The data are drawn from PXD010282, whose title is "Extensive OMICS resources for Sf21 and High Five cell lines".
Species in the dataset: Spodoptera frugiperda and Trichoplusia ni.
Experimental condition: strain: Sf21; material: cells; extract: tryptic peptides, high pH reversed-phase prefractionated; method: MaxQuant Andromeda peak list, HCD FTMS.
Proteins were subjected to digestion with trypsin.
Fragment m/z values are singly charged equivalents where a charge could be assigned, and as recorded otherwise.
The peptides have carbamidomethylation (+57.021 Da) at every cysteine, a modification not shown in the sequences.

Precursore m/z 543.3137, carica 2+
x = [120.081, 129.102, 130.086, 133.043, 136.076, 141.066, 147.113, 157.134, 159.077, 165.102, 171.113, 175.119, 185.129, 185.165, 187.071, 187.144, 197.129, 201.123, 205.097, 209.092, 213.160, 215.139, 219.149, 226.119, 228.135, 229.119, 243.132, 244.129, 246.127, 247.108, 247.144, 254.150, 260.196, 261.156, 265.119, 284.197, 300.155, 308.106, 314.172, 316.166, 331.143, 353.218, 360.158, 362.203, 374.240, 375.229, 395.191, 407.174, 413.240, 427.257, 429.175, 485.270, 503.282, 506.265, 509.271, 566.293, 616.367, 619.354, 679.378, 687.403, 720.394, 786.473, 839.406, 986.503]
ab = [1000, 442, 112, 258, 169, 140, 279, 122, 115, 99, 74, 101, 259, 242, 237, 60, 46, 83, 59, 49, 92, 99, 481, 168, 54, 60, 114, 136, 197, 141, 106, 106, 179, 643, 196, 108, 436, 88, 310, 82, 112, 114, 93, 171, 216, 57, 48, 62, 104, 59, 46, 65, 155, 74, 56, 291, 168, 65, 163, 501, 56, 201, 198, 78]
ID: ADLVALEINK
Chance of being right: 99%
Alternative assignments: none close
Formula: C48H84N12O16
Error: +0.0 ppm
Neutral mass: 1084.613 Da
Annotation: {"y1": 147.113, "y2": 261.156, "y3": 374.240, "y4": 503.282, "y5": 616.367, "y6": 687.403, "y7": 786.473, "b2": 187.071, "b3": 300.155, "y1-H2O": 129.102, "y1-NH3": 130.086, "y2-NH3": 244.129, "y4-H2O": 485.270, "a2": 159.077, "internal LVA": 284.197, "internal ALE": 314.172, "internal VALE": 413.240, "internal ALEI": 427.257}